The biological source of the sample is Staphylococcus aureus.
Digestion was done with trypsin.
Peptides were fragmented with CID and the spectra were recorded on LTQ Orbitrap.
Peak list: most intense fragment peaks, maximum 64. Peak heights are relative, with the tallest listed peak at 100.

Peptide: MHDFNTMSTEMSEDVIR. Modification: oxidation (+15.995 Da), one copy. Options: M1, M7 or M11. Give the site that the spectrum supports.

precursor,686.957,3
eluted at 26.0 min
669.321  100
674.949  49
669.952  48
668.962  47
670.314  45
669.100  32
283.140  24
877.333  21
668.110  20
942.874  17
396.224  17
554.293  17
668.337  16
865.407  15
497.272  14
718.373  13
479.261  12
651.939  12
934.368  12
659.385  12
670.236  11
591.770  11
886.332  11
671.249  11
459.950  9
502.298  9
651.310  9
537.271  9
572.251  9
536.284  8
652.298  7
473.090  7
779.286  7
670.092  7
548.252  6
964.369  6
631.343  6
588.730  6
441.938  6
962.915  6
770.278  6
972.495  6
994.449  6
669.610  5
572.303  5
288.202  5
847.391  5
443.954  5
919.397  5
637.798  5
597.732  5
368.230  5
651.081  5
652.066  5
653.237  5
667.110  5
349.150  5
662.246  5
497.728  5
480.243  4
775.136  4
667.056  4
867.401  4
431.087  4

M11 is the site: MHDFNTMSTEM[Oxidation]SEDVIR. ion(s): y9++ at 548.252, y10++ at 591.770 and y7 at 865.407 | fits: M11 | does not fit: M7. The evidence from y9++ at 548.252, y10++ at 591.770 and y7 at 865.407 fits M11 and not M1.

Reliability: 99%
Ions assigned: 288.20 = y2 | 497.73 = y8++ | 502.30 = y4 | 548.25 = y9++ | 588.73 = b10-H2O++ | 591.77 = y10++ | 597.73 = b10++ | 631.34 = y5 | 662.25 = b11-H2O++ | 671.25 = b11++ | 718.37 = y6 | 770.28 = b13-H2O++ | 779.29 = b13++ | 847.39 = y7-H2O | 865.41 = y7 | 877.33 = b7 | 886.33 = b15++ | 934.37 = b16-NH3++ | 942.87 = b16++ | 964.37 = b8 | 994.45 = y8